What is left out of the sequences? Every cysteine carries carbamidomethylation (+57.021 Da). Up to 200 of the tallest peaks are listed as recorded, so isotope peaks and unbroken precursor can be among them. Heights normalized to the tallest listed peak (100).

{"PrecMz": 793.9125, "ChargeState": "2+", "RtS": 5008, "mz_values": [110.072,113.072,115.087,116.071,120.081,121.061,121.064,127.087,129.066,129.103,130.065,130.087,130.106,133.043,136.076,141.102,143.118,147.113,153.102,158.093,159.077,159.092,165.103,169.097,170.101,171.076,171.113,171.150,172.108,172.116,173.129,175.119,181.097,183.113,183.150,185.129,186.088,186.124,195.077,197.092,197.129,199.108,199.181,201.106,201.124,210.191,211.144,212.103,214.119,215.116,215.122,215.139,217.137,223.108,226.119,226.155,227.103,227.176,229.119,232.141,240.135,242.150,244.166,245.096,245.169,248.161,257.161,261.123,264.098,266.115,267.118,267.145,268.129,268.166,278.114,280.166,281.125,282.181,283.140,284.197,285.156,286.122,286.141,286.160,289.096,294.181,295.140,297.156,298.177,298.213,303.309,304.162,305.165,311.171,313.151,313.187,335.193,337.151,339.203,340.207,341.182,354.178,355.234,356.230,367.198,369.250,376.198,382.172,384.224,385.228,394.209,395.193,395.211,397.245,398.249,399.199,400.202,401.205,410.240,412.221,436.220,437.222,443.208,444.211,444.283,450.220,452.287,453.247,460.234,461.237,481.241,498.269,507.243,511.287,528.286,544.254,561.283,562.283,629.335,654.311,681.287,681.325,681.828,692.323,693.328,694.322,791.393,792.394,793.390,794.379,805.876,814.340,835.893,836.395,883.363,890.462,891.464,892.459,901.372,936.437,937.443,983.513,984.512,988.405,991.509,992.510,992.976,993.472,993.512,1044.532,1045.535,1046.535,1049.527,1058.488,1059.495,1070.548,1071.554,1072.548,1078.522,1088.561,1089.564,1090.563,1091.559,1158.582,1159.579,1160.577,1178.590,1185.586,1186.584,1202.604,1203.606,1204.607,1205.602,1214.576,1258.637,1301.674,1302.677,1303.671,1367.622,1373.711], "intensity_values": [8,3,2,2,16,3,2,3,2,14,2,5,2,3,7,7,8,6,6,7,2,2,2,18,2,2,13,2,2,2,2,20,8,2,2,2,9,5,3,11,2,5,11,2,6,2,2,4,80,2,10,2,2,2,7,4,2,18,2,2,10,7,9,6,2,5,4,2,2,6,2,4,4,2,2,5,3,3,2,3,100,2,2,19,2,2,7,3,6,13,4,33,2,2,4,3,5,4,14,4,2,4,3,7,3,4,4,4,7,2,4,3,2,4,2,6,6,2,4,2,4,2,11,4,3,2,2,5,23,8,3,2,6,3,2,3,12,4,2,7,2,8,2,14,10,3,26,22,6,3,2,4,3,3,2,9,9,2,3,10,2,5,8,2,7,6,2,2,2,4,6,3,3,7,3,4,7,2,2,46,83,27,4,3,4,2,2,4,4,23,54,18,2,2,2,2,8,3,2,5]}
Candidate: VNAVN[Deamidated]PTVVMTPMGR
Estimated confidence: 0.70
Also possible: VNAVNPTVVMTPMGR via the M+1 peak 0.20
A deamidated peptide is hard to tell from a heavier isotope of the unmodified one.
Protein: L-xylulose reductase (Dcxr, Q91X52); Position in protein: 174-188
Annotated peaks under the best match: 285.156 b(3) | 214.119 b(2) | 1088.561 y(10) | 791.393 y(7) | 460.234 y(4) | 792.394 y(7) M+1 | 175.119 y(1) | 286.160 b(3) M+1 | 692.323 y(6) | 171.113 int(AV) | 561.283 y(5) | 197.092 b(2)-17 | 443.208 y(4)-17 | 215.122 b(2) M+1 | 693.328 y(6) M+1 | 186.088 int(NA) | 891.464 y(8) M+1 | 890.462 y(8) | 143.118 int(AV-28) | 181.097 int(PT-18) | 461.237 y(4) M+1 | 356.230 a(4) | 158.093 y(1)-17 | 991.509 y(9) | 384.224 b(4) | 201.124 int(TV) | 992.510 y(9) M+1 | 298.177 int(PTV) | 186.124 a(2) | 280.166 int(PTV-18) | 199.108 int(PT) | 267.145 b(3)-18 | 268.129 b(3)-17 | 397.245 int(PTVV) | 562.283 y(5) M+1 | 1186.584 y(11)-18 M+1 | 257.161 a(3) | 1070.548 y(10)-18 | 1185.586 y(11)-18 | 444.211 y(4)-17 M+1 | 367.198 b(4)-17 | 481.241 b(5)-18 | 544.254 y(5)-17 | 232.141 y(2) | 173.129 int(TV-28) | 892.459 y(8) M+2 | 398.249 int(PTVV) M+1 | 528.286 int(PTVVM) | 629.335 int(PTVVMT) | 286.122 int(PMG) | 172.116 int(AV) M+1 | 215.116 y(2)-17 | 183.113 int(TV-18) | 286.141 int(AVN[Deamidated]) | 993.512 y(9) M+2 | 385.228 b(4) M+1

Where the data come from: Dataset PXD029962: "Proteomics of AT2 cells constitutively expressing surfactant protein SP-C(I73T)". The sample originates from Mus musculus. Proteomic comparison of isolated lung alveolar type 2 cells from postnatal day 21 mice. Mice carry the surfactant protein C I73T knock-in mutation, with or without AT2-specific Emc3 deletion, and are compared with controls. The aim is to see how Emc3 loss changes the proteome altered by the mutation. Experimental condition: strain: C57BL/6J; material: isolated lung alveolar type 2 cells; genotype: Sftpc I73T knock-in with Emc3 deletion in AT2 cells (I73T/CreERT;Emc3 flox/flox). Peptides were produced with trypsin as the protease. Instrument: Q Exactive HF, HCD.